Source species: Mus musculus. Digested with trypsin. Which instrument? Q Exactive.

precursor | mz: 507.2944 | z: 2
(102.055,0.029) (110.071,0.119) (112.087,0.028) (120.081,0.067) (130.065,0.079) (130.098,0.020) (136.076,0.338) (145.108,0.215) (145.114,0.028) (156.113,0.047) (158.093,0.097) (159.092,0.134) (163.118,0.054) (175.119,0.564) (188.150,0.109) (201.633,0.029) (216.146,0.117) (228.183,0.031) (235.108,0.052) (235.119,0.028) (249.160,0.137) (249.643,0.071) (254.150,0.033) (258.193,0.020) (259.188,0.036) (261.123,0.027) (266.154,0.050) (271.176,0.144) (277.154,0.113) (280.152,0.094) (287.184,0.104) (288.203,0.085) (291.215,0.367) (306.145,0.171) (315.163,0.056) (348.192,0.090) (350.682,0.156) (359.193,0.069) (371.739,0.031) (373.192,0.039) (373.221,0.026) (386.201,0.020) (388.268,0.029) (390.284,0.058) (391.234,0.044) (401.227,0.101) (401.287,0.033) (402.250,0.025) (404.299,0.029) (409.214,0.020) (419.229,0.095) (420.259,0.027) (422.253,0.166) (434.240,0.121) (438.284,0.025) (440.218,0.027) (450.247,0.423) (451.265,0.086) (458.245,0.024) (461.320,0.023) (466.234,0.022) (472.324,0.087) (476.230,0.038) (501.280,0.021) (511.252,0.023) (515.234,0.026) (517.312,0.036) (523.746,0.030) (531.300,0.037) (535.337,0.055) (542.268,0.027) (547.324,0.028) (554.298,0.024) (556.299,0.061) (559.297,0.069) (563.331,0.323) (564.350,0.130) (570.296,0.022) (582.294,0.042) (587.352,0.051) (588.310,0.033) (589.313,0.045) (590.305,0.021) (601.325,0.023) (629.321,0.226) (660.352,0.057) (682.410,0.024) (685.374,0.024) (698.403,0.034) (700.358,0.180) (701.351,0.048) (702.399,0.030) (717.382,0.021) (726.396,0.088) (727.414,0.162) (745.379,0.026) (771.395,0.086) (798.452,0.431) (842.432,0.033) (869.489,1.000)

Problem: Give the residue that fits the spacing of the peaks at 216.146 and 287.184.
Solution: They sit 71.038 apart, and that matches alanine (A) (residue mass 71.037).

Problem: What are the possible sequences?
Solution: [+144.1021]-AAYIYIR [0.90]

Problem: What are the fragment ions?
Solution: 112.09 [imm(R-NH3)]; 136.08 [imm(Y)]; 145.11 [tag ion]; 158.09 [y1-NH3]; 175.12 [y1]; 188.15 [a1]; 216.15 [b1]; 259.19 [a2]; 271.18 [y2-NH3]; 287.18 [b2]; 288.20 [y2]; 348.19 [internal AYI]; 422.25 [a3]; 434.24 [y3-NH3]; 440.22 [internal YIY]; 450.25 [b3]; 451.27 [y3]; 511.25 [internal AYIY]; 535.34 [a4]; 547.32 [y4-NH3]; 563.33 [b4]; 564.35 [y4]; 698.40 [a5]; 726.40 [b5]; 727.41 [y5]; 798.45 [y6]

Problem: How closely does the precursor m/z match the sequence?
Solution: The error is -8.4 ppm relative to the theoretical m/z of 507.2987.

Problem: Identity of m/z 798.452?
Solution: m/z 798.452: y6, the last 6 residues (AYIYIR), charge 1+.